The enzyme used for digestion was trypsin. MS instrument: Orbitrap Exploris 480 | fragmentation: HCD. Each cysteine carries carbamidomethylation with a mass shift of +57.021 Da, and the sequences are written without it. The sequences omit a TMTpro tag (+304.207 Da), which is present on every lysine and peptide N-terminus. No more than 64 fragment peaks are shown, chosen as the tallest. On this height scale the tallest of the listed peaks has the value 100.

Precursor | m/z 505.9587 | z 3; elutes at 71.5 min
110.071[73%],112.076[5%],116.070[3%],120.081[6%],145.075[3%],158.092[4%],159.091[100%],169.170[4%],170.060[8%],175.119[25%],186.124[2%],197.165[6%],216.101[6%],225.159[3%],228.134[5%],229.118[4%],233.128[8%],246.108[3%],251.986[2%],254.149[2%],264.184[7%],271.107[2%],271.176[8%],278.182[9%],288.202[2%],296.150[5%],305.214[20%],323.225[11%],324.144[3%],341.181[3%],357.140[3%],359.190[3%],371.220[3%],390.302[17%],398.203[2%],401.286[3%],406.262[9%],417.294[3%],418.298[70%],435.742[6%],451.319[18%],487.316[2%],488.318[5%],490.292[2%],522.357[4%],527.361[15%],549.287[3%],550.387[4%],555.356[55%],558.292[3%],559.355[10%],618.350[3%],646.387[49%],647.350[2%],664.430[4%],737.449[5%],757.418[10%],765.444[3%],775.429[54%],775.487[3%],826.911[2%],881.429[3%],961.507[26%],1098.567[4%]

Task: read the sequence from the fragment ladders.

The precursor has m/z 505.9587 and charge 3+, which gives a neutral mass of 1514.854 Da.

The y ions, taken from the C-terminus, build up from water plus a proton (19.018):
y1 175.119: +156.101 = R
y2 288.202: +113.083 = L/I
y3 401.286: +113.084 = L/I
y4 488.318: +87.032 = S
y5 559.355: +71.037 = A
y6 646.387: +87.032 = S
y7 775.429: +129.042 = E
y8 961.507: +186.078 = W
y9 1098.567: +137.060 = H
Difference between MH+ and the last y ion: 417.29 = L/I with the terminal +304.21

With a proton (1.007) as the starting point, the b ladder from the N-terminus reads:
b1 418.298: +417.291 = L/I with the terminal +304.21
b2 555.356: +137.058 = H

The match is the peptide IHWESASLLR. Its calculated mass is 1514.853 Da. Caveat: nothing in these steps tells L from I.

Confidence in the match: near certain
Marked peaks: {"175.119": "y(1)", "288.202": "y(2)", "401.286": "y(3)", "488.318": "y(4)", "559.355": "y(5)", "646.387": "y(6)", "775.429": "y(7)", "961.507": "y(8)", "1098.567": "y(9)", "418.298": "b(1)", "555.356": "b(2)", "278.182": "b(2)²⁺", "371.220": "b(3)²⁺", "435.742": "b(4)²⁺", "558.292": "b(7)²⁺", "158.092": "y(1)-NH3", "271.176": "y(2)-NH3", "757.418": "y(7)-H2O", "549.287": "b(7)-H2O²⁺", "390.302": "a(1)", "527.361": "a(2)", "246.108": "int. SAS", "296.150": "int. HW-CO", "324.144": "int. HW", "359.190": "int. SASL", "110.071": "H immonium", "159.091": "W immonium", "305.214": "intact tag"}